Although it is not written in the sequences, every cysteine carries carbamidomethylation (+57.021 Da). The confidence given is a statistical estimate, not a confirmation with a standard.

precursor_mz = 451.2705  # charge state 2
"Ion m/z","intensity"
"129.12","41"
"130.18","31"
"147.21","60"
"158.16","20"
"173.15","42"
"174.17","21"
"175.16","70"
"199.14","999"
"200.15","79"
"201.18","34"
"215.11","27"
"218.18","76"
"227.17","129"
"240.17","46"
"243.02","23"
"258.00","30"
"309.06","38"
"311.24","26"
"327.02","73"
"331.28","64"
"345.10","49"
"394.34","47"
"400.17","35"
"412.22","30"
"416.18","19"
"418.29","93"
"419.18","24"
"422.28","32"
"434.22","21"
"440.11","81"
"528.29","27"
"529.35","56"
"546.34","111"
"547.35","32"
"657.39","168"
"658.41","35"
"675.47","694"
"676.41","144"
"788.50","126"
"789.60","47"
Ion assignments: 129.12 [y1-H2O]; 147.21 [y1]; 199.14 [a2]; 218.18 [y2]; 227.17 [b2]; 331.28 [y3]; 418.29 [y4]; 419.18 [y4 isotope]; 528.29 [y5-H2O]; 529.35 [y5-NH3]; 546.34 [y5]; 547.35 [y5 isotope]; 657.39 [y6-H2O]; 675.47 [y6]; 676.41 [y6 isotope]; 788.50 [y7]; 789.60 [y7 isotope]
Top candidate: LIEQSLAK (99%)
Modifications: none
Elemental formula: C40H72N10O13
Precursor error: -1.8 ppm
Species: Methylorubrum extorquens

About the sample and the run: The biological source of the sample is Methylorubrum extorquens PA1. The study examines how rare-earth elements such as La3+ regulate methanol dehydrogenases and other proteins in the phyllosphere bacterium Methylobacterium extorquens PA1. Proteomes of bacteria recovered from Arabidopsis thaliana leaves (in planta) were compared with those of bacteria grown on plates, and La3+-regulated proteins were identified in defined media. Experimental condition: strain: PA1; material: bacterial cells. The peptides come from proteins digested with trypsin. Tandem mass spectra were obtained on Orbitrap Fusion by means of HCD fragmentation. Expect fragment mass errors of up to 0.5 m/z.